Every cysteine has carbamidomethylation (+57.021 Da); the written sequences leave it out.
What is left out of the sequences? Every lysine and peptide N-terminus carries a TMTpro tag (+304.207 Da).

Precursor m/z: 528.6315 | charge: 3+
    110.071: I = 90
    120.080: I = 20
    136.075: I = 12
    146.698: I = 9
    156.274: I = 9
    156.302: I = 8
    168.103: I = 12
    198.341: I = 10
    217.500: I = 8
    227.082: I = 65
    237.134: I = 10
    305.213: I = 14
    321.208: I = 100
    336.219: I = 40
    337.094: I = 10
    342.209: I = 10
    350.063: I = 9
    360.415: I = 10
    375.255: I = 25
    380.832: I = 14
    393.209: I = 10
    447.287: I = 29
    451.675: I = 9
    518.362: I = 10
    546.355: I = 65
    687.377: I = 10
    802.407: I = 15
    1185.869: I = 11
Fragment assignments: 687.377 y6, 802.407 y7, 447.287 b2, 546.355 b3, 342.209 b4++, 518.362 a3, 110.071 immonium H, 305.213 tag ion
Proposed peptide: AAVHVDEVIGNR - 90%
Calculated mass: 1582.8752 Da; Precursor mass error: -1.6 ppm; Bond coverage: 5 of 11; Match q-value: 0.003

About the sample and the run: Cleavage enzyme: trypsin. MS used: Orbitrap Exploris 480. Where isotope peaks gave a fragment's charge, it was converted to its singly charged m/z.